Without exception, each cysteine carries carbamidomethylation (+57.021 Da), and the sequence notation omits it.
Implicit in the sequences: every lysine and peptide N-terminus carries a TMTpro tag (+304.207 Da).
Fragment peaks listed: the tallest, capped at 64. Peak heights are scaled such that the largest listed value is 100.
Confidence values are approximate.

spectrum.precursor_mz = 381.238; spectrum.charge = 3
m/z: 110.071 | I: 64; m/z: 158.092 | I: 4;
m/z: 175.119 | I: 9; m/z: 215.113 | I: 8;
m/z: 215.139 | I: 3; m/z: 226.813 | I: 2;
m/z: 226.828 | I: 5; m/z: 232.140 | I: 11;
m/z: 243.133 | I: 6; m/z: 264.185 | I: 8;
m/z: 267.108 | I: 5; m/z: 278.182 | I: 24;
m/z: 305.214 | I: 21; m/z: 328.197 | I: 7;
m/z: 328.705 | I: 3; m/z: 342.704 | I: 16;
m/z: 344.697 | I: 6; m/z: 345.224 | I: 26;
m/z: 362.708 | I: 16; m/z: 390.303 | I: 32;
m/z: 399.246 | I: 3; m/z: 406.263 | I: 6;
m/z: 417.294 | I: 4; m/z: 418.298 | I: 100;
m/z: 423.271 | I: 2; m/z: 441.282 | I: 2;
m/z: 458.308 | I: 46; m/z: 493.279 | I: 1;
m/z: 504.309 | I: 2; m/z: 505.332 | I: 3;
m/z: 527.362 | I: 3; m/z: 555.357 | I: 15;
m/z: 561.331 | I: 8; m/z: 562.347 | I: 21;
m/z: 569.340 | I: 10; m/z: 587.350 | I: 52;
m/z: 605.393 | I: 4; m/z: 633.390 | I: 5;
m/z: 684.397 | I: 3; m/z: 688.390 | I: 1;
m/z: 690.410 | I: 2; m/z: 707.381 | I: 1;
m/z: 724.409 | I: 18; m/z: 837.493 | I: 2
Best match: IHELIGR, 0.99
Molecular formula: C45[13C]7H89N13[15N]2O13
Share of listed intensity explained: 86%
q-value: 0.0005
Protein's organism: Bdellovibrio bacteriovorus
Observed mass: 1140.692 Da
Order not fixed by the main ion series: none
Fragment assignments: 110.071 [Imm-H]; 158.092 [y1-NH3]; 175.119 [y1]; 215.113 [y2-NH3]; 215.139 [internal EL-CO]; 232.140 [y2]; 243.133 [internal EL]; 267.108 [internal HE]; 278.182 [b2++]; 305.214 [whole tag]; 328.197 [y3-NH3]; 342.704 [b3++]; 345.224 [y3]; 362.708 [y6++]; 390.303 [a1]; 399.246 [b4++]; 418.298 [b1]; 441.282 [y4-NH3]; 458.308 [y4]; 493.279 [internal HELI]; 527.362 [a2]; 555.357 [b2]; 569.340 [y5-H2O]; 587.350 [y5]; 684.397 [b3]; 707.381 [y6-NH3]; 724.409 [y6]

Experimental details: The sample under study is from Bdellovibrio bacteriovorus HD100. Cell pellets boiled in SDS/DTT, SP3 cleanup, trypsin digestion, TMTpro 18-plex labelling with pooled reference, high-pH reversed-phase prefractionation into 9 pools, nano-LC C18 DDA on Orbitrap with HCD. Sample details: strain: HD100 and K-12 MG1655; material: cell pellet; genotype: wild type; medium: Ca/HEPES buffer. Proteins were proteolysed with trypsin. The mass spectrometer used for acquisition was Orbitrap Fusion Lumos.